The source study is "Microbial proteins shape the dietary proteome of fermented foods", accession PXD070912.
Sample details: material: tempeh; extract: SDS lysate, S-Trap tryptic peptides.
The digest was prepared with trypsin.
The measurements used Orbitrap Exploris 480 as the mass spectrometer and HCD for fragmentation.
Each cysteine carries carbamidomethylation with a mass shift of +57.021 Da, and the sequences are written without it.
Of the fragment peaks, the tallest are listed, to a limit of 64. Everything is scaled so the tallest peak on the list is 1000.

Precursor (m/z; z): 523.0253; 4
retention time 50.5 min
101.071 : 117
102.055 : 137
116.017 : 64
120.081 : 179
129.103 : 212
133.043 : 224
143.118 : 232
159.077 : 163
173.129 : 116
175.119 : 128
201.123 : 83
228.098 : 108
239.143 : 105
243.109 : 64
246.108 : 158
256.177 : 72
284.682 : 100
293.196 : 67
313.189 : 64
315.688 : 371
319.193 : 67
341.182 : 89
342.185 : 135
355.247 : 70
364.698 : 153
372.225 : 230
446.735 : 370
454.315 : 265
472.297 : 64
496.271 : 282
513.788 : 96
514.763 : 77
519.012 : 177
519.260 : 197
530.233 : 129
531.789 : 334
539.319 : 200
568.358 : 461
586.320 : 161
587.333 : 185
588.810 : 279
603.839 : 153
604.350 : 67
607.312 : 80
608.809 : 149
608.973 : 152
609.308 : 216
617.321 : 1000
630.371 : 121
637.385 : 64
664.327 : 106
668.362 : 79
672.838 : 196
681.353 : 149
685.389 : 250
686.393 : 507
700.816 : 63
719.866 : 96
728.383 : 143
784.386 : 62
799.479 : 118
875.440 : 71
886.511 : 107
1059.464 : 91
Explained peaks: {"y1": 175.12, "y5": 630.37, "y5^2+": 315.69, "y7^2+": 446.74, "y8^2+": 496.27, "y9^2+": 531.79, "y10^2+": 588.81, "y11^2+": 617.32, "y12^2+": 681.35, "b2": 256.18, "b3": 355.25, "b4": 454.32, "b5": 568.36, "b5^2+": 284.68, "b6": 728.38, "b6^2+": 364.70, "y7-NH3": 875.44, "y11-NH3^2+": 608.81, "b2-NH3^2+": 120.08, "b12-NH3^2+": 664.33, "internal-GNA": 243.11, "internal-VVN": 313.19, "immonium Q": 101.07, "immonium E": 102.06, "immonium C(cam)": 133.04, "y11-NH3^2+ isotope": 609.31}
Shortlist:
1. VRVVNCQGNAVFDGELRR (confidence 99%)
Elemental formula: C87H145N31O27S
Mass error: +3.5 ppm
Intensity explained: 52%
Cleavages seen: 12 of 17
Neutral mass: 2088.072 Da
Probably co-isolated: TGSIVDVPAGK (2+), giving b2 159.08, b3 246.11, y4 372.23, y6 586.32, y7 685.39